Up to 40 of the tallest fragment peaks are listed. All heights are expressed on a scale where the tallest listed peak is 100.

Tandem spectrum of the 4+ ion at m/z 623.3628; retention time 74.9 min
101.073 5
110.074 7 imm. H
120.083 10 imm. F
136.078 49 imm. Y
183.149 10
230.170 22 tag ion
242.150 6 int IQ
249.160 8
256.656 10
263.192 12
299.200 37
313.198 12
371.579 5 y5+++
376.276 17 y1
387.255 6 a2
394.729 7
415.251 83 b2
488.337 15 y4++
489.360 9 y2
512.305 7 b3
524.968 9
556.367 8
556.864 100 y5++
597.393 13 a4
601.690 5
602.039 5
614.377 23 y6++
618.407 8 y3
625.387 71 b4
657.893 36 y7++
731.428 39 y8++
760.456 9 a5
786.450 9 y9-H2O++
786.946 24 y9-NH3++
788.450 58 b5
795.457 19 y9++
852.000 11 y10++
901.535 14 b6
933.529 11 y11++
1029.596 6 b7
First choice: [+229.1629]-GQPIYIQFSN[+0.9840]HK[+229.1629]ELK[+229.1629] [99%]
Formula: C107[13C]12H187N24[15N]3O30 | Monoisotopic mass: 2489.4251 Da | Mass error: -1.2 ppm | Matched intensity: 84% | Backbone bonds with an ion: 13 of 14 | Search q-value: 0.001 | Species: Mus musculus

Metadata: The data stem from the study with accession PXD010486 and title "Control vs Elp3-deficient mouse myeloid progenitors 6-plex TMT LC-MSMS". Material from Mus musculus was analysed. FACS-sorted Lin- Sca1- Kit+ cells; RIPA lysis, methanol-chloroform precipitation, TCEP/iodoacetamide, trypsin; TMT 6-plex labelling, offline C18 reversed-phase fractionation into 10 pools; nanoLC C18, Q Exactive Plus, top-20 DDA HCD. Recorded for this sample: material: bone marrow myeloid progenitor cells (Lineage- Sca1- Kit+); genotypes mixed: control (Elp3 floxed) and Elp3-deficient (Elp3 floxed vav-iCre), 3 each. Enzymatic digestion was performed using trypsin.